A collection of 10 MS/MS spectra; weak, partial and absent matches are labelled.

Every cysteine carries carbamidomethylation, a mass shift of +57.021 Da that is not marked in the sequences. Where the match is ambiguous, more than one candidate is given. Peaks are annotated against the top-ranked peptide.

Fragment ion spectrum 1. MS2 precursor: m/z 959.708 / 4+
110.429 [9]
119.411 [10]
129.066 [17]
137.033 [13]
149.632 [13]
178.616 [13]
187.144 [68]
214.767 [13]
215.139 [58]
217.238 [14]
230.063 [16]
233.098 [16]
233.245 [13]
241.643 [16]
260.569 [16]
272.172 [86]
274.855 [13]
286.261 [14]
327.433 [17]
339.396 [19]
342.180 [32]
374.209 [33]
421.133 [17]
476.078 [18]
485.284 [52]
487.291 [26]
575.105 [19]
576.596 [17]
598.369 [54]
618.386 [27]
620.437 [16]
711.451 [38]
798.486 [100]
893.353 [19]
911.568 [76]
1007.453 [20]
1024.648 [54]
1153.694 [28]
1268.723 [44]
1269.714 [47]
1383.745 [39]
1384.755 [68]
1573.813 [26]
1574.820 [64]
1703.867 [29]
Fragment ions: none made
Best match: not identified

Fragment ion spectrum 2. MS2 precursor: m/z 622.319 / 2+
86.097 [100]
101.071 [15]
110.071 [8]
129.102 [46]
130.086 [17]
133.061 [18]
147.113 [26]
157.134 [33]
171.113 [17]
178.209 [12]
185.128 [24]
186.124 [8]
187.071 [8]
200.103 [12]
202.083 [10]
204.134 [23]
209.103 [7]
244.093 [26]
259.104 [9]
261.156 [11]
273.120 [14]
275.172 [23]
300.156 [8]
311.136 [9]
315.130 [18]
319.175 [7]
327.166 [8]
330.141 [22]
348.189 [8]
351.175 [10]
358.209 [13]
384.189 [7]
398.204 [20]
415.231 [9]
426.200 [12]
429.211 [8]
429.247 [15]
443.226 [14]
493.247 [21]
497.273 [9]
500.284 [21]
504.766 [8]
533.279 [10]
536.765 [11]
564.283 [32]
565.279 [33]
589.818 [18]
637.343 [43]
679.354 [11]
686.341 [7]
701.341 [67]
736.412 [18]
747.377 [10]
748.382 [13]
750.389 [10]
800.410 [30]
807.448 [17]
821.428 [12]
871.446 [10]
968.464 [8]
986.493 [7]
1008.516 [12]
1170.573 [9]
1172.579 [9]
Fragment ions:
147.113	y(1) +K
204.134	y(2) +G
275.172	y(3) +A
493.247	y(5) +AM(ox)
564.283	y(6) +A
701.341	y(7) +H
351.175	y(7) 2+
800.410	y(8) +V
871.446	y(9) +A
536.765	y(11) 2+ +SN
565.279	y(12) 2+ +G
171.113	b(2) +LG
443.226	b(5) +SNA
679.354	b(7) +VH
750.389	b(8) +A
821.428	b(9) +A
968.464	b(10) +M(ox)
129.102	y(1)-H2O
130.086	y(1)-NH3
186.124	y(2)-H2O
358.209	y(4)-CH4SO
429.247	y(5)-CH4SO
500.284	y(6)-CH4SO
637.343	y(7)-CH4SO
319.175	y(7)-CH4SO 2+
736.412	y(8)-CH4SO
807.448	y(9)-CH4SO
1008.516	y(11)-CH4SO
504.766	y(11)-CH4SO 2+
533.279	y(12)-CH4SO 2+
426.200	b(5)-NH3
415.231	a(5)
589.818	parent-CH4SO 2+
202.083	SN internal
209.103	HA internal
259.104	GSN internal
273.120	SNA internal
330.141	GSNA internal
86.097	imm. L/I
110.071	imm. H
Best match: LGSNAVHAAM(ox)AGK isolated at M+1
Estimated confidence: 99%
Mods: oxidation on M10

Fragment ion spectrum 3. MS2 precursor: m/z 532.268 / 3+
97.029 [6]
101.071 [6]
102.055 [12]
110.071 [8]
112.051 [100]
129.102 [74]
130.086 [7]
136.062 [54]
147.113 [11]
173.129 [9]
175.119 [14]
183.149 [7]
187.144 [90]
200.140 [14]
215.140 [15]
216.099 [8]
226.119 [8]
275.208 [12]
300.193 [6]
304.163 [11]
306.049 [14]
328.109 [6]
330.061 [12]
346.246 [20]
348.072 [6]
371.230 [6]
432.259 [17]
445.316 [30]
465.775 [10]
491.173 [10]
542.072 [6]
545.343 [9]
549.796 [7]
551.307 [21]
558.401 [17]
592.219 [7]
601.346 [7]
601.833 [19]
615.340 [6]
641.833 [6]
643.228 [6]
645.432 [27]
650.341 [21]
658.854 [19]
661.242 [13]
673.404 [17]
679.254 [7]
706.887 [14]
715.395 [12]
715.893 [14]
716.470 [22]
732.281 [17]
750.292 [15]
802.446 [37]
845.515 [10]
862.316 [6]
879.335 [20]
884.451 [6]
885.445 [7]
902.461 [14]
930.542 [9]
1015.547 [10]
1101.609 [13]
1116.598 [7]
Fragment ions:
147.113	y(1) +K
275.208	y(2) +K
346.246	y(3) +A
445.316	y(4) +V
558.401	y(5) +I
645.432	y(6) +S
716.470	y(7) +A
845.515	y(8) +E
129.102	y(1)-H2O
130.086	y(1)-NH3
102.055	imm. E
110.071	imm. H
Best match: (ac)-M(ox)HYTSAEASIVAKK isolated at M+1
Estimated confidence: 90%
Mods: acetylation on the N-terminus and oxidation on M1

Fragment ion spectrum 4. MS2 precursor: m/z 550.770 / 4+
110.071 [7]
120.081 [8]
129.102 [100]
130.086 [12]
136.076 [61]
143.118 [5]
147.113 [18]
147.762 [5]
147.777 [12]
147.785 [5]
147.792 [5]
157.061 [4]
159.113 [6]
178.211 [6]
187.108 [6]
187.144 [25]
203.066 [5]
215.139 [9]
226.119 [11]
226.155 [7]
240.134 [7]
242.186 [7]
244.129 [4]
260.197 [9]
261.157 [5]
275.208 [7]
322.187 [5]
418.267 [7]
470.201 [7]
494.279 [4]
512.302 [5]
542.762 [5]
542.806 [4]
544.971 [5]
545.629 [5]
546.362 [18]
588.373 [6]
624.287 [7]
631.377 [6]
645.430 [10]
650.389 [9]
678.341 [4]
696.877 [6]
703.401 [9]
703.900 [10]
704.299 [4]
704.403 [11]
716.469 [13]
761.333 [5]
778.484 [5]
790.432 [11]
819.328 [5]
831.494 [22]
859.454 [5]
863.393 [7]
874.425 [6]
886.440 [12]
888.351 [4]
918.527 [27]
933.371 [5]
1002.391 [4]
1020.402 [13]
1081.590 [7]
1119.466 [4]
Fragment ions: none made
Best match: unidentified

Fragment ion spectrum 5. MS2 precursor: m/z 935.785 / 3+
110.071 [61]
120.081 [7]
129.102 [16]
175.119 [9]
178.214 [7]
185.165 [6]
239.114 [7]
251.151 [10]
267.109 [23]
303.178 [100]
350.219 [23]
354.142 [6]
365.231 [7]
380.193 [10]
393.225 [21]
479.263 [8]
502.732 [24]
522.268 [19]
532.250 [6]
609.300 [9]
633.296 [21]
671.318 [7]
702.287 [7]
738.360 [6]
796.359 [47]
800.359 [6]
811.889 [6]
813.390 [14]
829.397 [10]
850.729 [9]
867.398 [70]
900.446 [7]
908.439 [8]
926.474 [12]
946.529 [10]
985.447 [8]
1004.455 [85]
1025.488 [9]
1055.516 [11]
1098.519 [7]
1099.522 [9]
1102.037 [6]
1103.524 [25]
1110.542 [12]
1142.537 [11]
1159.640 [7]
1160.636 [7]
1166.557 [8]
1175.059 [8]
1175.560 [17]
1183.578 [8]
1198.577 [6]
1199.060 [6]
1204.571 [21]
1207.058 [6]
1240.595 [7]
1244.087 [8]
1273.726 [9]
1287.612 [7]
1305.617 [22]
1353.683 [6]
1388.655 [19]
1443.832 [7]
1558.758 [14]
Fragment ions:
175.119	y(1) +R
303.178	y(2) +Q
532.250	y(4) +ND
633.296	y(5) +T
796.359	y(6) +Y
867.398	y(7) +A
1004.455	y(8) +H
502.732	y(8) 2+
1103.524	y(9) +V
1204.571	y(10) +T
1305.617	y(11) +T
811.889	y(14) 2+ +GLM(ox)
1025.488	y(18) 2+
1142.537	y(20) 2+ +SF
1207.058	y(21) 2+ +E
850.729	y(22) 3+ +H
1287.612	y(11)-H2O
1388.655	y(12)-CH4SO
1558.758	y(14)-CH4SO
1110.542	y(20)-CH4SO 2+
1175.059	y(21)-CH4SO 2+
239.114	HE-CO internal
251.151	LH internal
267.109	HE internal
354.142	HES internal
380.193	LHE internal
110.071	imm. H
120.081	imm. F
1175.560	y(21)-CH4SO 2+ isotope
Best match: (ac)-VLHESFGIEQGLM(ox)TTVHAYTNDQR isolated at M+1
Estimated confidence: 98%
Mods: acetylation on the N-terminus and oxidation on M13

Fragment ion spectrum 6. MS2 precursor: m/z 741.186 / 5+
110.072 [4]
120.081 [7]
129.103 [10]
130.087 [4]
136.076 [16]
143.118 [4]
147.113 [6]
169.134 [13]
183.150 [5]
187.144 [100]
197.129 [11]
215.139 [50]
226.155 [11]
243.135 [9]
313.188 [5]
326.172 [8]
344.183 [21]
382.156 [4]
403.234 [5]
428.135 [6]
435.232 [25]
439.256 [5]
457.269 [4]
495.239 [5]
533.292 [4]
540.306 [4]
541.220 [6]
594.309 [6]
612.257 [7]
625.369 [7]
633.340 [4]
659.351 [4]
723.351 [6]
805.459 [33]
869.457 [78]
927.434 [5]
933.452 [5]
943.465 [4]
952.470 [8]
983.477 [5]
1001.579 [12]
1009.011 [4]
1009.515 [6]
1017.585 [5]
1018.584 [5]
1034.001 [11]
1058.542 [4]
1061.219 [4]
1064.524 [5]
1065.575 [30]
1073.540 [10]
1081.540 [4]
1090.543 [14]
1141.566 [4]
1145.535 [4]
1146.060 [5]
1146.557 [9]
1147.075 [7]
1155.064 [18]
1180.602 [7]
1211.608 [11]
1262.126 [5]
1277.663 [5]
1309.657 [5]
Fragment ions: none made
Best match: no confident match

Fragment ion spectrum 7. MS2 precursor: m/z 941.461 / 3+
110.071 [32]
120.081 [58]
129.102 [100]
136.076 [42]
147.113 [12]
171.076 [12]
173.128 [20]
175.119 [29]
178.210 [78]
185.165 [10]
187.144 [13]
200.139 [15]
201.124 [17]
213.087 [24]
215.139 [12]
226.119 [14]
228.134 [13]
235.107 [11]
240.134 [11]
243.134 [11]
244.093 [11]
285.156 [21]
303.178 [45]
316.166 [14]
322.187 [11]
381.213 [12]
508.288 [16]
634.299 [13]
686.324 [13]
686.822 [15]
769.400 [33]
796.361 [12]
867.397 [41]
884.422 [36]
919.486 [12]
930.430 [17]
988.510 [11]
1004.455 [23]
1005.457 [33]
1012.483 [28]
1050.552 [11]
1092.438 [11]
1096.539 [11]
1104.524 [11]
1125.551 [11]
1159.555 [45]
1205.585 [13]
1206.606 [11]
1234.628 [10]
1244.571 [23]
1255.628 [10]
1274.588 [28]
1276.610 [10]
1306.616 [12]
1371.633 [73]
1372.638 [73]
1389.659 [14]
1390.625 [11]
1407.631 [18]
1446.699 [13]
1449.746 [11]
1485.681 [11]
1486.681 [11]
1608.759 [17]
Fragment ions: none made
Best match: no reliable match

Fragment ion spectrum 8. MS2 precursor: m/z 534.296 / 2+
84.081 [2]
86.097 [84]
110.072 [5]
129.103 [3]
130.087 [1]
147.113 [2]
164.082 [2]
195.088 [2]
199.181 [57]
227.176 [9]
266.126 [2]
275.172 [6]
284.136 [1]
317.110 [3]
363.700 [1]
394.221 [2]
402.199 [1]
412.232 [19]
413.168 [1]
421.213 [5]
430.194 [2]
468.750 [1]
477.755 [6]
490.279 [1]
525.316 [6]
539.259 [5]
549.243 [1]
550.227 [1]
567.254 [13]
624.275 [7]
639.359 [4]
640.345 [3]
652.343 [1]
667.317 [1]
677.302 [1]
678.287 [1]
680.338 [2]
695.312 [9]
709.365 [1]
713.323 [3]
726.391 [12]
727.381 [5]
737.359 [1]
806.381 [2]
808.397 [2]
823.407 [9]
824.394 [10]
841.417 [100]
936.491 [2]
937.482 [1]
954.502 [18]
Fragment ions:
147.113	y(1) +K
275.172	y(3) +GA
412.232	y(4) +H
525.316	y(5) +L
639.359	y(6) +N
726.391	y(7) +S
363.700	y(7) 2+
841.417	y(8) +N(deam)
421.213	y(8) 2+
954.502	y(9) +I
477.755	y(9) 2+
227.176	b(2) +II
129.103	y(1)-H2O
130.087	y(1)-NH3
394.221	y(4)-H2O
709.365	y(7)-NH3
823.407	y(8)-H2O
824.394	y(8)-NH3
936.491	y(9)-H2O
937.482	y(9)-NH3
468.750	y(9)-H2O 2+
199.181	a(2)
195.088	HG internal
266.126	HGA internal
317.110	N(deam)SN internal
430.194	IN(deam)SN internal
84.081	imm. K-NH3
86.097	imm. L/I
110.072	imm. H
Best match: IIN(deam)SNLHGAK
Estimated confidence: 65%
Could also be: IINSN(deam)LHGAK (confidence 35%)

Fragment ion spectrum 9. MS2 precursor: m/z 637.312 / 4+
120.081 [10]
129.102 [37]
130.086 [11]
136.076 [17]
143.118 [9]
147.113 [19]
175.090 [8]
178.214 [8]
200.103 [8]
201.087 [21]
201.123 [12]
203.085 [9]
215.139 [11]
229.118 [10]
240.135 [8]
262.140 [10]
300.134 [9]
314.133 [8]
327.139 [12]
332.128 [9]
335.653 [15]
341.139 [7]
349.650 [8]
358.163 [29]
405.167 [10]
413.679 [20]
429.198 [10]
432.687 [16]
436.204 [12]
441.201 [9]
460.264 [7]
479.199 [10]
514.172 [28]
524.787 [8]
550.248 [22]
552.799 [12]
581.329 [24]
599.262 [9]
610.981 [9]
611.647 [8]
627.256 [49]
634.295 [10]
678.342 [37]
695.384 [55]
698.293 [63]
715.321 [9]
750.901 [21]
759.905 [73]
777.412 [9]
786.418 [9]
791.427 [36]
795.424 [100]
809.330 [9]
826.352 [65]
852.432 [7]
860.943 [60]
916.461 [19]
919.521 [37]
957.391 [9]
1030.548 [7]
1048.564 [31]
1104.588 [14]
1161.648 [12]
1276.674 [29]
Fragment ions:
147.113	y(1) +K
262.140	y(2) +D
175.090	y(3) 2+ +S
436.204	y(4) +S
550.248	y(5) +N
678.342	y(6) +K
791.427	y(7) +I
919.521	y(8) +K
460.264	y(8) 2+
1048.564	y(9) +E
524.787	y(9) 2+
1161.648	y(10) +L
581.329	y(10) 2+
1276.674	y(11) +D
695.384	y(12) 2+ +I
759.905	y(13) 2+ +E
795.424	y(14) 2+ +A
860.943	y(15) 2+ +M
514.172	b(4)
627.256	b(5) +L
314.133	b(5) 2+
698.293	b(6) +A
349.650	b(6) 2+
826.352	b(7) +Q
413.679	b(7) 2+
957.391	b(8) +M
479.199	b(8) 2+
129.102	y(1)-H2O
130.086	y(1)-NH3
1030.548	y(9)-H2O
750.901	y(13)-H2O 2+
786.418	y(14)-H2O 2+
852.432	y(15)-NH3 2+
916.461	y(16)-NH3 2+
634.295	b(6)-CH4SO
341.139	b(6)-NH3 2+
809.330	b(7)-NH3
405.167	b(7)-NH3 2+
599.262	a(5)
200.103	AQ internal
201.087	AE internal
201.123	DL-CO internal
203.085	MA internal
229.118	DL internal
332.128	MAE internal
358.163	EID internal
429.198	AEID internal
Best match: NM(ox)HDLAQMAEIDLEKIKNSSDK
Estimated confidence: 99%
Mods: oxidation on M2

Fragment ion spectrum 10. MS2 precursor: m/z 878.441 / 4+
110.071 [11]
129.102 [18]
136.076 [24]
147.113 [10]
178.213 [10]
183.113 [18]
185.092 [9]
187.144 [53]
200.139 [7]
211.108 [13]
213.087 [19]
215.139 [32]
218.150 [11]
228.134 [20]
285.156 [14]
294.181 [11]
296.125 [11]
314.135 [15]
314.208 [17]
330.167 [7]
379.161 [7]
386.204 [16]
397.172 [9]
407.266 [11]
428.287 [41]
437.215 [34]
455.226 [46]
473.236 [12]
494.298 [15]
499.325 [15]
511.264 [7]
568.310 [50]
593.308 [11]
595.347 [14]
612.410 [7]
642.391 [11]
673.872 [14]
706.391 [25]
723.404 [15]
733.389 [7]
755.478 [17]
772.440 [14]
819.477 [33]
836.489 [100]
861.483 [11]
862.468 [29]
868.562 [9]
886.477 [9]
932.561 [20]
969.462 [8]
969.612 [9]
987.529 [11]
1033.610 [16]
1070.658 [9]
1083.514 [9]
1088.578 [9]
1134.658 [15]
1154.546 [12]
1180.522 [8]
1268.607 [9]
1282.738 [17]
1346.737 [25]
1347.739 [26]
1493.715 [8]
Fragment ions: none made
Best match: no reliable match

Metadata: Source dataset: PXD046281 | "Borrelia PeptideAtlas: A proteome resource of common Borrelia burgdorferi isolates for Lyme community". Taxonomy: Borreliella burgdorferi. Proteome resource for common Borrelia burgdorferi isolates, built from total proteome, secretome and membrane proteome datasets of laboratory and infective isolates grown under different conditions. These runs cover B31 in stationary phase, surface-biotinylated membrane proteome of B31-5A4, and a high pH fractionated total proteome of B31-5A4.